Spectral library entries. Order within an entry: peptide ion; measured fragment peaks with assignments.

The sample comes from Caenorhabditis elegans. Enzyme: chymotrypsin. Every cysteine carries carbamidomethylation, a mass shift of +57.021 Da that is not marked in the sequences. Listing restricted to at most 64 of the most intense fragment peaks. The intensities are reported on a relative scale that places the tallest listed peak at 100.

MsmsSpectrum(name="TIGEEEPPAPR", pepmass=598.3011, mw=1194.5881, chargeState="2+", Mz=[120.081,127.087,129.102,136.076,141.066,142.123,147.077,155.082,157.097,159.077,169.134,171.113,175.119,187.072,187.144,198.088,209.092,212.140,213.088,215.139,216.098,224.103,229.155,241.082,241.130,255.145,259.093,259.140,266.150,272.160,272.172,275.208,295.140,298.104,313.151,316.114,324.167,334.152,339.203,342.177,352.162,370.173,383.194,427.147,440.262,445.157,477.282,519.305,520.289,537.315,545.221,545.342,563.284,648.346,666.358,710.301,745.457,777.389,786.362,795.400,924.442,963.452,981.463,1067.634], y=[7,4,12,2,1,4,1,8,1,3,2,2,1,7,99,2,1,2,1,14,2,4,16,1,6,3,3,9,3,3,5,1,1,1,1,3,1,2,2,3,15,19,1,1,5,1,4,1,8,82,1,3,2,2,11,2,1,2,1,17,7,3,100,3], ann=["","","","","","","","","","internal GE-CO","","internal IG","y1","internal GE","a2","","","","","b2","","","","internal EE-H2O","","y2-NH3","internal EE","","internal PPA","b3","y2","","","internal GEE-H2O","","internal GEE","","","","","","","b4-H2O","","y4","internal GEEE","","","y5-NH3","y5","","","","y6-H2O","y6","","","y7-H2O","","y7","","y9-H2O","y9",""])
Chance of being right: 0.99

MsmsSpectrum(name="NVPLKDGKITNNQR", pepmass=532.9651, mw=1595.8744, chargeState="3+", Mz=[133.043,136.076,141.102,147.076,169.097,171.077,175.119,183.149,186.124,187.087,199.108,211.144,214.119,226.119,227.103,242.187,244.075,244.130,247.108,259.093,262.086,265.118,272.070,289.097,307.108,339.239,359.139,369.124,385.209,387.134,404.160,414.236,417.221,418.140,436.151,436.256,446.135,453.762,454.267,467.760,511.288,515.193,531.264,542.332,632.312,639.384,683.384,734.457,745.396,752.468,788.359,807.338,873.491,930.513,1028.516,1045.539,1155.625,1173.636,1203.624,1285.724,1286.719,1366.755,1383.772,1492.826], y=[4,2,7,16,10,3,3,16,60,2,12,7,8,2,31,4,2,4,2,3,2,2,8,28,100,3,13,2,2,58,2,2,3,7,5,2,3,2,8,3,2,6,7,4,35,9,4,3,25,6,2,3,5,27,2,34,3,45,2,4,17,8,75,2], ann=["","","","","","","y1","internal PL-CO","a2","","","internal PL","b2","","","internal LK","","internal KD","","","","","","","","internal PLK","","","","","","internal LKDG","y3","","","","","","internal PLKD","","internal PLKDG","","y4","","y5","internal PLKDGK","y12-H2O++","","y6","","","","y7","y8","y9-NH3","y9","y10-H2O","y10","","","y11","y12-NH3","y12",""])
Chance of being right: 0.99

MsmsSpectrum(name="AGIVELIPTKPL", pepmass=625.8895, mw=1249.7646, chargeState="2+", Mz=[120.081,122.081,129.102,130.611,133.628,136.076,139.076,148.069,159.077,159.092,166.086,169.097,180.033,182.081,183.149,185.092,185.165,191.119,197.129,199.108,199.181,200.140,201.123,206.461,211.145,213.087,214.155,216.093,217.835,228.378,229.118,229.155,233.128,233.937,238.816,240.134,242.150,249.159,249.558,253.119,261.124,261.138,272.161,309.192,313.223,327.203,342.203,355.235,357.250,395.233,424.256,440.286,442.266,456.284,463.188,470.262,484.278,484.316,555.351,583.348,603.014,668.434,910.559,1009.631], y=[13,3,42,3,3,8,3,4,5,5,11,7,4,6,8,6,7,4,7,19,4,5,17,4,6,10,5,4,4,4,22,39,26,4,5,6,43,8,4,5,33,7,5,7,7,100,13,4,13,5,5,11,7,5,5,16,6,5,68,7,18,17,12,6], ann=["","","","","","","","","","","","","","","","","","","","","","","","","y2-H2O","","a3","","","","","y2","","","","","b3","","","","","","","internal PTK-H2O","","internal PTK","internal IVE","","y3","","internal PTKP","y4-H2O","a5","","","b5","","","y5","b6","","y6","y8","y9"])
Chance of being right: 0.99

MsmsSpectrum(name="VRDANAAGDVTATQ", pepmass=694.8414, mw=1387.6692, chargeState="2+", Mz=[130.050,145.097,147.077,170.045,173.092,183.113,187.108,201.124,213.087,230.114,239.151,244.093,248.124,256.130,256.177,258.109,274.140,298.140,301.151,319.162,341.170,355.162,371.204,402.199,420.210,442.242,444.210,556.285,599.327,610.295,627.322,653.335,670.364,681.333,698.360,727.386,738.355,755.381,772.408,798.424,851.392,853.383,870.408,941.479,969.476,998.500,1024.494,1026.504,1034.504,1042.528,1052.514,1069.539,1070.525,1095.556,1097.537,1113.565,1123.551,1141.561,1170.589,1198.586,1214.614,1224.598,1242.610,1370.670], y=[13,2,28,4,6,3,1,2,3,9,3,3,38,2,2,3,3,2,8,2,1,3,3,5,2,1,1,6,5,2,15,2,5,2,16,1,1,7,2,4,2,3,100,3,15,1,1,7,1,11,16,4,19,3,3,24,3,16,2,4,8,4,5,2], ann=["y1-NH3","internal TA-CO","y1","","internal TA","internal VT-H2O","","internal VT","","y2-H2O","b2-NH3","internal AGD","y2","internal TAT-H2O","b2","","internal TAT","","y3-H2O","y3","b7-NH3++","","b3","y4-H2O","y4","b4","","b5","a6","b6-NH3","b6","","a7","b7-NH3","b7","a8","b8-NH3","b8","","","","b9-NH3","b9","a10","b10","","","","","a11","b11-H2O","","b11","","","a12","b12-H2O","b12","","","a13","b13-H2O","b13",""])
Chance of being right: 0.99

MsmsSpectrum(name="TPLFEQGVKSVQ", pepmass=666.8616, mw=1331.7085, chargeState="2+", Mz=[120.081,129.102,130.051,147.076,159.113,166.086,171.113,173.092,179.049,182.081,183.149,186.087,199.108,209.103,211.144,214.119,233.165,240.098,242.150,246.145,260.107,277.119,280.096,285.156,285.192,294.182,312.192,336.156,356.230,358.213,368.194,370.192,388.202,414.198,431.265,459.261,461.273,462.199,471.293,487.257,501.285,533.273,535.290,559.253,560.343,561.264,599.349,616.338,617.363,710.385,728.395,768.351,771.406,776.397,844.456,854.441,856.455,872.453,874.463,880.434,889.481,1021.532,1087.580,1134.616], y=[29,100,31,72,14,19,79,15,34,15,54,12,81,12,50,37,14,11,18,21,23,16,23,40,29,33,63,13,13,25,24,13,15,14,15,30,71,12,11,18,18,15,17,11,11,20,17,25,56,15,38,15,12,18,11,13,18,27,34,11,19,49,11,25], ann=["Imm-F","","y1-NH3","y1","","","a2","","","","internal PL-CO","internal QG","b2","","internal PL","","","","","y2","","internal FE","","internal QGV","internal GVK","b3-H2O","b3","","","internal PLF","","","","internal EQGV","a4","b4","y4","internal FEQG","","internal PLFE","","","b10-H2O++","","y5","","y6-H2O","y11++","y6","","y7-NH3","","","","a8","b8-H2O","y8-H2O","b8","y8","","","y9","b10","y10"])
Chance of being right: 0.99